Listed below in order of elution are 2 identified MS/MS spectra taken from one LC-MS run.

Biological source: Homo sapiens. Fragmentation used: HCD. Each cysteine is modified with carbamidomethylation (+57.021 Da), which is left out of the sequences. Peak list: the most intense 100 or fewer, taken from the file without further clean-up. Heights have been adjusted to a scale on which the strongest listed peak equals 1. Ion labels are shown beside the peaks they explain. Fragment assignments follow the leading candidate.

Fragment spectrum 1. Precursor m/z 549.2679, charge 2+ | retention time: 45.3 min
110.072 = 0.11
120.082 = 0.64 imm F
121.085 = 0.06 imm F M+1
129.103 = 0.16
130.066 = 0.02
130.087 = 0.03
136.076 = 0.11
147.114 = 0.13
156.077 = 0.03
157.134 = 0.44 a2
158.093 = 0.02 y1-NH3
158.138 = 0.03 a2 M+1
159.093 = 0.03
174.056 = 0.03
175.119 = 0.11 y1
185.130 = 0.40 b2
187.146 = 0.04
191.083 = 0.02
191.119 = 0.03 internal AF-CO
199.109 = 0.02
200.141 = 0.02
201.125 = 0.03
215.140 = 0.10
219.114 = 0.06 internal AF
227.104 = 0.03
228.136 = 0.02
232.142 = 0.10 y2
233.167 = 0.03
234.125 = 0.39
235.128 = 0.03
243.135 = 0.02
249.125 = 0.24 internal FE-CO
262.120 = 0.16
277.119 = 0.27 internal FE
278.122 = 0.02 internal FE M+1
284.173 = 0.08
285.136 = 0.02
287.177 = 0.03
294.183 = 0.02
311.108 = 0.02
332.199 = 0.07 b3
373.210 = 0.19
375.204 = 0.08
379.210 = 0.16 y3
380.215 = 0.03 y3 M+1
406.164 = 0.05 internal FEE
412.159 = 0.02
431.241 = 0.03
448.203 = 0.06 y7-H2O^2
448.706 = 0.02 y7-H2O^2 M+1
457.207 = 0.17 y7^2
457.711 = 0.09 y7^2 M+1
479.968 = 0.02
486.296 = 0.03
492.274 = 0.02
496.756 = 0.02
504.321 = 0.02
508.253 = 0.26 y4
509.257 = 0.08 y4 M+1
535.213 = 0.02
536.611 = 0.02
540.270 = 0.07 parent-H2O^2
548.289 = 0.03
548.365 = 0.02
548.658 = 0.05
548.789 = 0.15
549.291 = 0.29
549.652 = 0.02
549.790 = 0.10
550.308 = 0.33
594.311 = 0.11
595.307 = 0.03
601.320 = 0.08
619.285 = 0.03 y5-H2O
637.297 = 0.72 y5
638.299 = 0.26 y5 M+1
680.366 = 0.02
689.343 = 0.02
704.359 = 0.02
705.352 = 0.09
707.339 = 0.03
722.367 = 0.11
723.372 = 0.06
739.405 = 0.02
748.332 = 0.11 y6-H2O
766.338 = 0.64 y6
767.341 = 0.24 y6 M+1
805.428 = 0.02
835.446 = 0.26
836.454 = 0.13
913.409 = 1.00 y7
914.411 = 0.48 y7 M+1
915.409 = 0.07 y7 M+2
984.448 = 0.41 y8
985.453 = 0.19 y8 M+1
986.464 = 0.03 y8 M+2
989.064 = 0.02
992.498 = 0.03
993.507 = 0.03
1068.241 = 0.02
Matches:
1. LAFEEEFGR - 0.99
Mass error: +2.1 ppm
Protein match: Eukaryotic translation initiation factor 3 subunit I (EIF3I, Q13347)
Taxon: Homo sapiens

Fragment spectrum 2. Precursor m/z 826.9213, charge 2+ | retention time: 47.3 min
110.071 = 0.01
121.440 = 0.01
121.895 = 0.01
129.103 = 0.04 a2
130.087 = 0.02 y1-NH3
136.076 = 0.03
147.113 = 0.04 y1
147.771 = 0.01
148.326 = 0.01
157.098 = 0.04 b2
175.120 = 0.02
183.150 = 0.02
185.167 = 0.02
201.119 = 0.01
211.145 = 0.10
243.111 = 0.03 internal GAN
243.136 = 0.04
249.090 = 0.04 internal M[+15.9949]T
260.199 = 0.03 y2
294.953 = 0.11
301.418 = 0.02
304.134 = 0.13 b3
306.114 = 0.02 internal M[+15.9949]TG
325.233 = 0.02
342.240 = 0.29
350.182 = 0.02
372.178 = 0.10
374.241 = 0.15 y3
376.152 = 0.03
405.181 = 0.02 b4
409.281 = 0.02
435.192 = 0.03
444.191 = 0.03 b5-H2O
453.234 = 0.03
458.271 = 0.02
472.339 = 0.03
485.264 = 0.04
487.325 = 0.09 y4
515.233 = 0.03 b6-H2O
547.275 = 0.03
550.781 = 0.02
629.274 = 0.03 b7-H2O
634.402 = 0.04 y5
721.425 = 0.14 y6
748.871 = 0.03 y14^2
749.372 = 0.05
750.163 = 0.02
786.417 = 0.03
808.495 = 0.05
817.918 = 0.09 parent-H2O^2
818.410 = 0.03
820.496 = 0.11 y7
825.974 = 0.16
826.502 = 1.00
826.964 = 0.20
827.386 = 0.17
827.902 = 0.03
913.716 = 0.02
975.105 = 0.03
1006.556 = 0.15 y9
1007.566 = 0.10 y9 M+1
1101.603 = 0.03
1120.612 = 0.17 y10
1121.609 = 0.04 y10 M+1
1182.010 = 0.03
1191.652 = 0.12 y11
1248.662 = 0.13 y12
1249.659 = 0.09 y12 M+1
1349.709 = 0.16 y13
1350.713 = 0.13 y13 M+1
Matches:
1. GVM[+15.9949]TGANGEVSFINIK - 0.99
Mass error: +2.5 ppm
Protein match: Eukaryotic translation initiation factor 3 subunit D (EIF3D, O15371)
Taxon: Homo sapiens